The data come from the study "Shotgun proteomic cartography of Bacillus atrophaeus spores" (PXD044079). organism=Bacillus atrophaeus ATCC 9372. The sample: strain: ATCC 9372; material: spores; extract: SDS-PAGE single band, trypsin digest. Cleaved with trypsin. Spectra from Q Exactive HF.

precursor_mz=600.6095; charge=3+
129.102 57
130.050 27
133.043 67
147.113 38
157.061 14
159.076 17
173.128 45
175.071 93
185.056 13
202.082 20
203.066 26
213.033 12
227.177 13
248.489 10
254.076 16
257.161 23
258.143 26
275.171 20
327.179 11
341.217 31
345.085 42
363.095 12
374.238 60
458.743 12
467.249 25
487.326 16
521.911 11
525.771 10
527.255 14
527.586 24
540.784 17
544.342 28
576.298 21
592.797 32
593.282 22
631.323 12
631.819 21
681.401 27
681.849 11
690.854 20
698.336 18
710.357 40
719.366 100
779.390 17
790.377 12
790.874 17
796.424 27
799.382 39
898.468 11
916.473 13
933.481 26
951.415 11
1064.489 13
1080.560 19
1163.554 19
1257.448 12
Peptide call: DSC[Carbamidomethyl]GTQAFHDHGIVQK, 99%
Mods: carbamidomethylation on C3
Molecular formula: C75H114N24O26S
Share of listed intensity explained: 74%
Protein's organism: Bacillus atrophaeus
Measured neutral mass: 1798.807 Da
Residues the ladder does not order: D1-S2, T5-Q6
Annotation: 147.113 = y1+ +K, 275.171 = y2+ +Q, 374.238 = y3+ +V, 487.326 = y4+ +I, 544.342 = y5+ +G, 681.401 = y6+ +H, 796.424 = y7+ +D, 933.481 = y8+ +H, 467.249 = y8++, 1080.560 = y9+ +F, 540.784 = y9++, 576.298 = y10++ +A, 690.854 = y12++ +TQ, 719.366 = y13++ +G, 799.382 = y14++ +C[Carbamidomethyl], 203.066 = b2+ +DS, 363.095 = b3+ +C[Carbamidomethyl], 129.102 = y1-H2O+, 257.161 = y2-H2O+, 258.143 = y2-NH3+, 779.390 = y7-NH3+, 916.473 = y8-NH3+, 458.743 = y8-NH3++, 631.323 = y11-H2O++, 631.819 = y11-NH3++, 681.849 = y12-H2O++, 710.357 = y13-H2O++, 790.377 = y14-H2O++, 790.874 = y14-NH3++, 185.056 = b2-H2O+, 345.085 = b3-H2O+, 175.071 = a2+, 159.076 = internal-GT, 341.217 = internal-IVQ, 133.043 = imm C(cam)